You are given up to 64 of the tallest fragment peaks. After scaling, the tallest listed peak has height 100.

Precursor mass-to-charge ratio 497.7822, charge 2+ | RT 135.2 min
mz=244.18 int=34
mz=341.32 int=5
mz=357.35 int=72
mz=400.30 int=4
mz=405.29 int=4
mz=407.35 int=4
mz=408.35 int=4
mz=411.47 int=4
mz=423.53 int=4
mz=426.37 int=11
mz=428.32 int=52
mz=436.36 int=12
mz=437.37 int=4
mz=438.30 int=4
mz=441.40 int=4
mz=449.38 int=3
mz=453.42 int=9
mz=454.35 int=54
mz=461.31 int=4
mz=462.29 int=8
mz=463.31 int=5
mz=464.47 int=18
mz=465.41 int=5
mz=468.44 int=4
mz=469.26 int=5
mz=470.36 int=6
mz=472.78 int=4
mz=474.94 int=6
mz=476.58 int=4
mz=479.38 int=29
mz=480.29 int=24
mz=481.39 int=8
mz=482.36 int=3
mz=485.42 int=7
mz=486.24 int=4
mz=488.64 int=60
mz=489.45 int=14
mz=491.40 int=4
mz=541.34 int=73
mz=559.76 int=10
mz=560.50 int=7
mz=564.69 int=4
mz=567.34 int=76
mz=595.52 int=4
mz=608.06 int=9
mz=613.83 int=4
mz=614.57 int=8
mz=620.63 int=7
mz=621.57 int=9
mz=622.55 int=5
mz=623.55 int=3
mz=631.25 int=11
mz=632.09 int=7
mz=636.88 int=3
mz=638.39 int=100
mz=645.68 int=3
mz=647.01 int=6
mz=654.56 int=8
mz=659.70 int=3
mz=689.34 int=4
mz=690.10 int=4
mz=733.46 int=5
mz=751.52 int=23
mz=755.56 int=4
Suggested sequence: [-17.0265]-QQTLLALPQ - 99%
Modified residues: cyclisation to pyroglutamate on the N-terminus; Monoisotopic mass: 993.5495 Da; Precursor mass error: +0.4 ppm; Intensity explained: 63%; Bonds covered: 6 of 8; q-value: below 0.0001; Measured neutral mass: 993.550 Da; Residues whose order the peaks leave open: Q1-Q2, P8-Q9
Annotated peaks: 244.18: y2; 357.35: y3; 428.32: y4; 436.36: b4-H2O; 437.37: b4-H2O iso1; 454.35: b4; 488.64: precursor-H2O++; 541.34: y5; 567.34: b5; 638.39: b6; 654.56: y6; 733.46: b7-H2O; 751.52: b7; 755.56: y7

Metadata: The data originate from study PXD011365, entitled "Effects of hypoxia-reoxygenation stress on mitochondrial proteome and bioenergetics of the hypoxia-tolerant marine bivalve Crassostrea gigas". organism=Magallana gigas. Sample conditions: material: gill mitochondria; extract: phosphoprotein-enriched mitochondrial proteins. Digestion protease: trypsin. Peptides were fragmented with CID. Fragment tolerance: 0.5 m/z.